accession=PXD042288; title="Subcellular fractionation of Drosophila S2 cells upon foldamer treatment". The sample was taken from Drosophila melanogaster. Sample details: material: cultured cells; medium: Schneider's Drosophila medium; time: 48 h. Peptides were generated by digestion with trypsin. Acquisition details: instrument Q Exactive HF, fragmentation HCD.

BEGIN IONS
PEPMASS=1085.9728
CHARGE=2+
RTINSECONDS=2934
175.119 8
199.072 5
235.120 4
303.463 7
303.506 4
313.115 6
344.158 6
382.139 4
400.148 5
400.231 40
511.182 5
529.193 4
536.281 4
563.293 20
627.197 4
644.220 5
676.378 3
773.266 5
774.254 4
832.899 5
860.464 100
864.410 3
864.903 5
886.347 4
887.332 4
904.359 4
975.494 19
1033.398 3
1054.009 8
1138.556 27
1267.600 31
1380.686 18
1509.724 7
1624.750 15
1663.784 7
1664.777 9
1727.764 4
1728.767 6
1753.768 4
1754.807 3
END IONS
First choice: ESNSEDELEYDPSLYPQR
Chance of being right: 99%
Formula: C92H135N23O38
Precursor mass error: -1.3 ppm
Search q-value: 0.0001
Measured neutral mass: 2169.931 Da
Order taken from the database: E1-E5, P12-S13, P16-Q17
Ion assignments:
y1+: 175.119
b2-H2O+: 199.072
b3-H2O+: 313.115
b4-H2O+: 400.148
y3+: 400.231
b5-H2O+: 529.193
y4+: 563.293
b6-H2O+: 644.220
y5+: 676.378
b7-H2O+: 773.266
y7+: 860.464
b8-H2O+: 886.347
b8-NH3+: 887.332
b8+: 904.359
y8+: 975.494
b9+: 1033.398
y9+: 1138.556
y10+: 1267.600
y11+: 1380.686
y12+: 1509.724
y13+: 1624.750